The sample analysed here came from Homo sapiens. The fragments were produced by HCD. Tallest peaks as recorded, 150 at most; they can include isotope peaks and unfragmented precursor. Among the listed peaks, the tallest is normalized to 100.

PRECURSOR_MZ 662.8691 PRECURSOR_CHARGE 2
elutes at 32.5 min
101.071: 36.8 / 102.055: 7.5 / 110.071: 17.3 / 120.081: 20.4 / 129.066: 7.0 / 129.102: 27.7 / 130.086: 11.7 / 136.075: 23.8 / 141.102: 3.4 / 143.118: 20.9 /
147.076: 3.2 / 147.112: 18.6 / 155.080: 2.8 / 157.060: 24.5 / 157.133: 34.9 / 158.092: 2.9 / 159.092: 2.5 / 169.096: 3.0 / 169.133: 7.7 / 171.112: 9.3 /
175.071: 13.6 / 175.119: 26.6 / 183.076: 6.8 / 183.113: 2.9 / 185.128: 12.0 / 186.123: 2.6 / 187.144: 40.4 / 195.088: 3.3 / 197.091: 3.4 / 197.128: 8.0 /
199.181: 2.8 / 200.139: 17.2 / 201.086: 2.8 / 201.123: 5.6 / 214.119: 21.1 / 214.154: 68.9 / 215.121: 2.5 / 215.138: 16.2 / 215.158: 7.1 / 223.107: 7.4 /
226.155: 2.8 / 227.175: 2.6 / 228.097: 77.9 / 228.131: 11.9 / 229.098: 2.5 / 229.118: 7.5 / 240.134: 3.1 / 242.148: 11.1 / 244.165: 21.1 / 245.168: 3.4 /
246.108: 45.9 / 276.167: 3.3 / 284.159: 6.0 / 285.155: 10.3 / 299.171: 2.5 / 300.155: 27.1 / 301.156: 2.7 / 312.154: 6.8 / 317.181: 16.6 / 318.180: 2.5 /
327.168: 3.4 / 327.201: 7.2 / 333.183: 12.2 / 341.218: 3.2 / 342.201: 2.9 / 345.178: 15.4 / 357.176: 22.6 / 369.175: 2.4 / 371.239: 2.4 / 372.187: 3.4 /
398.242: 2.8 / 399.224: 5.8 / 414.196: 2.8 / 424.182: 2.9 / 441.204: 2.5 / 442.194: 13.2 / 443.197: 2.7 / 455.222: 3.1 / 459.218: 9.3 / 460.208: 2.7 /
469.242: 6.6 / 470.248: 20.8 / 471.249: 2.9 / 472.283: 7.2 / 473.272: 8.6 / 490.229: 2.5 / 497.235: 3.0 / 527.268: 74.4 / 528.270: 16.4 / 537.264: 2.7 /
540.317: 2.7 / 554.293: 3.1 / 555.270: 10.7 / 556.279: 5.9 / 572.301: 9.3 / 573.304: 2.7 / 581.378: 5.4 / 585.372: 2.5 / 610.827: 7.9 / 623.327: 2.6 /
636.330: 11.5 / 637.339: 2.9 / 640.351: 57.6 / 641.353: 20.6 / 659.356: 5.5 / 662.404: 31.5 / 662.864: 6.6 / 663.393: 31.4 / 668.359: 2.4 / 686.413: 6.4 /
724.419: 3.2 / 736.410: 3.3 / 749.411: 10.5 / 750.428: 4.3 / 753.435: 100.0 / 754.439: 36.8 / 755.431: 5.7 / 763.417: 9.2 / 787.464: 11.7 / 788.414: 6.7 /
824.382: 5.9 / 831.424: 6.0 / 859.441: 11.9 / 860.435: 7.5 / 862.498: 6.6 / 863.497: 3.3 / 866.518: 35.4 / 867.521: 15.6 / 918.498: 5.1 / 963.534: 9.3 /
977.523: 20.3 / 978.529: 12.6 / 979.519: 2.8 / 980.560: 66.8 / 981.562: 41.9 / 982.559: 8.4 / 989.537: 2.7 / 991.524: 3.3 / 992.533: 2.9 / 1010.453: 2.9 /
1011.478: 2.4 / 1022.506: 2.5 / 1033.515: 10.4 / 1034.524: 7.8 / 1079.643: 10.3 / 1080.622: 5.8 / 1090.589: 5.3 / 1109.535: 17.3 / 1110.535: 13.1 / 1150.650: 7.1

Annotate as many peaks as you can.
- 110.071: immonium H
- 143.118: int AV-CO
- 147.076: a(2)+
- 157.060: b(2)-H2O+
- 158.092: y(1)-NH3+
- 171.112: int AV
- 175.071: b(2)+
- 175.119: y(1)+
- 186.123: int VN-CO
- 195.088: int GH
- 199.181: int IL-CO
- 214.119: int VN
- 215.121: int VN M+1
- 227.175: int IL
- 228.097: b(3)-H2O+
- 229.098: b(3)-H2O+ M+1
- 246.108: b(3)+
- 276.167: y(2)+
- 285.155: int AVN
- 317.181: a(4)+
- 327.168: b(4)-H2O+
- 327.201: int VNI
- 333.183: y(3)+
- 341.218: int NIL
- 345.178: b(4)+
- 372.187: int SAVN
- 398.242: int AVNI
- 441.204: b(5)-H2O+
- 442.194: b(5)-NH3+
- 443.197: b(5)-NH3+ M+1
- 459.218: b(5)+
- 470.248: y(4)+
- 471.249: y(4)+ M+1
- 527.268: y(5)+
- 528.270: y(5)+ M+1
- 540.317: y(10)++
- 554.293: b(6)-H2O+
- 555.270: b(6)-NH3+
- 572.301: b(6)+
- 573.304: b(6)+ M+1
- 623.327: y(6)-NH3+
- 640.351: y(6)+
- 641.353: y(6)+ M+1
- 662.864: parent++
- 668.359: b(7)-NH3+
- 736.410: y(7)-NH3+
- 753.435: y(7)+
- 754.439: y(7)+ M+1
- 866.518: y(8)+
- 867.521: y(8)+ M+1
- 963.534: y(9)-NH3+
- 980.560: y(9)+
- 981.562: y(9)+ M+1
- 982.559: y(9)+ M+2

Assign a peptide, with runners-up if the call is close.
SSAVNILLGHGTR
P(correct): 99%
Other possibilities: none close

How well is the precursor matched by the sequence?
m/z (calc) = 662.8702; error = -1.7 ppm.

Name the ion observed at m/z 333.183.
m/z 333.183 corresponds to y(3)+, i.e. the last 3 residues (GTR), charge 1+.